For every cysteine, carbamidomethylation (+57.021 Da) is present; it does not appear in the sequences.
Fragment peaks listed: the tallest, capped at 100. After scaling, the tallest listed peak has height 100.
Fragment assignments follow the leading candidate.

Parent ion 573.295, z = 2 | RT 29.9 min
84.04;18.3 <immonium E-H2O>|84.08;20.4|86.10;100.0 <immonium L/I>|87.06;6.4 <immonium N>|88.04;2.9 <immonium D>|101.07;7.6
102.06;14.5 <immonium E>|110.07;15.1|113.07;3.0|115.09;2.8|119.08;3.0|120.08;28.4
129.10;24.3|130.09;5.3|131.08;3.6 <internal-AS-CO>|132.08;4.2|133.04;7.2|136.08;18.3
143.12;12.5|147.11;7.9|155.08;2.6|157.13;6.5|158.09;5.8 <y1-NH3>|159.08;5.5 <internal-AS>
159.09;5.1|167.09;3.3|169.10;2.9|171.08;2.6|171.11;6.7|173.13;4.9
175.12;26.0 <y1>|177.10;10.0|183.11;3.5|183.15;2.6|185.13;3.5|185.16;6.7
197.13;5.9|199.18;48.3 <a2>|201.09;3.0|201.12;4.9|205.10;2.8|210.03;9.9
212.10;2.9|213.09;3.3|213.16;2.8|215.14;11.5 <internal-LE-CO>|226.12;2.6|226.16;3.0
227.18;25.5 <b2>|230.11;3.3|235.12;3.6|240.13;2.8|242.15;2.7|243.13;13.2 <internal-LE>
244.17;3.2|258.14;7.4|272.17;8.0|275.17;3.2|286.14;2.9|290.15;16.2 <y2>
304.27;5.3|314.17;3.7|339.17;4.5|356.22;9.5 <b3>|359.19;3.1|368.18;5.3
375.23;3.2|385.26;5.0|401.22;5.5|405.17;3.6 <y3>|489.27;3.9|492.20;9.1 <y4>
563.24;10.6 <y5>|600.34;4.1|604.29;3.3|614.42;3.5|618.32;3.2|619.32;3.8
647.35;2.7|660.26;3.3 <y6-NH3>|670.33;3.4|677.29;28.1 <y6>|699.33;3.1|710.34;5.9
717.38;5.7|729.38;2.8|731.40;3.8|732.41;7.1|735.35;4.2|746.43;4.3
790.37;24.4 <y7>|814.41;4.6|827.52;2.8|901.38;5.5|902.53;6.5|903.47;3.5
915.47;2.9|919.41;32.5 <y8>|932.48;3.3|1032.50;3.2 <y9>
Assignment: LLELNASDDR
Probability: 99%
Mods: none; Molecular formula: C47H80N14O19; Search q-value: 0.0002; From protein: Putative replication factor C subunit 2 (TGGT1_237110, A0A125YUA4); Protein positions: 98-107; Residues whose order the peaks leave open: none

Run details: Biological source: Toxoplasma gondii GT1. Sample conditions: material: tachyzoites. Digestion of the proteins employed trypsin. Spectra from Q Exactive.